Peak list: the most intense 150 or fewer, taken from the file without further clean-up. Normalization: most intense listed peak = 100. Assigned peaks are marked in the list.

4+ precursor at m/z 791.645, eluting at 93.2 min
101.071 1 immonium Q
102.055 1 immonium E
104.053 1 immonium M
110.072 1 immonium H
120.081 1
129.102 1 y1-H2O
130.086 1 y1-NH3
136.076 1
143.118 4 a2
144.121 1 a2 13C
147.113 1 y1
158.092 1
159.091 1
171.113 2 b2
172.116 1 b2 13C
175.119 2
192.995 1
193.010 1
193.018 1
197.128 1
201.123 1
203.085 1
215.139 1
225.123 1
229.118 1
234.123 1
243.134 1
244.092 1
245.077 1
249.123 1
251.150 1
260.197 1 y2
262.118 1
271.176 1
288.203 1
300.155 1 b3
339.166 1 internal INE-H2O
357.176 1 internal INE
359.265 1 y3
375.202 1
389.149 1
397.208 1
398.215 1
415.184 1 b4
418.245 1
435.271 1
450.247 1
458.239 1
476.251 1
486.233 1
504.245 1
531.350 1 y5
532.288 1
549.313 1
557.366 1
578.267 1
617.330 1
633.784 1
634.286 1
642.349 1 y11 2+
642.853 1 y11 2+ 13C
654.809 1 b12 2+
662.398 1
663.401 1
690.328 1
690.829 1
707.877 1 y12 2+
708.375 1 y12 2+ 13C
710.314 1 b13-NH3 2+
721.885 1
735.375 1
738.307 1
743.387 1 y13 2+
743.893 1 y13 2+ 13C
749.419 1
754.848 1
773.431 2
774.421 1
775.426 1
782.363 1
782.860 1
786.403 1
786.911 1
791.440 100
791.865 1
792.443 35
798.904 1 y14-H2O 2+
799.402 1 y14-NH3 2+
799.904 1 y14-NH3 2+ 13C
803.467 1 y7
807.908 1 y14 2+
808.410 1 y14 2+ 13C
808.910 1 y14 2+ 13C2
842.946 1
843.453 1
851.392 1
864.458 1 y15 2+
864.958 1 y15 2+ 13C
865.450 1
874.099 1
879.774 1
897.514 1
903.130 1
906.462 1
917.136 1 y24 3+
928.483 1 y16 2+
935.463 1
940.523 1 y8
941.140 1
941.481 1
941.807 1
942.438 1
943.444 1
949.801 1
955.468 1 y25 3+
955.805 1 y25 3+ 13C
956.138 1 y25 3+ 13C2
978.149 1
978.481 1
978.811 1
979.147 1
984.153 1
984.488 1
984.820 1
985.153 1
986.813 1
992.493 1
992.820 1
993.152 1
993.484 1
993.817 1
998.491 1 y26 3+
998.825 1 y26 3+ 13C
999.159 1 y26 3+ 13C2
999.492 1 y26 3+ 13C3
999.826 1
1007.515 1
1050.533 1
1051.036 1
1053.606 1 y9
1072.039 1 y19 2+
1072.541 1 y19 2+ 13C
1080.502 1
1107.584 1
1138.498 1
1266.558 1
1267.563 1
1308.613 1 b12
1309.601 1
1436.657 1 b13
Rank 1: AVEDINEHITDAQLEAMTELHDR(cit)TAVIK
How sure: 99%
Chemical formula: C134H219N37O49S
Calculated monoisotopic mass: 3162.5503 Da
Backbone bonds with an ion: 17 of 27
Measured neutral mass: 3162.551 Da
Order not fixed by the main ion series: A1-V2, I5-I9, T10-A12, T18-E19, D22-R23, T24-A25

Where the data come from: Sample species: Homo sapiens. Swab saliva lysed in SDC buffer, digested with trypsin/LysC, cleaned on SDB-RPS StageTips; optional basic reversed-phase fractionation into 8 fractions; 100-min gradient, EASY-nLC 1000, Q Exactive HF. The sample: material: saliva; clinical group: healthy; fraction: 8. enzyme=trypsin. Fragmented by HCD.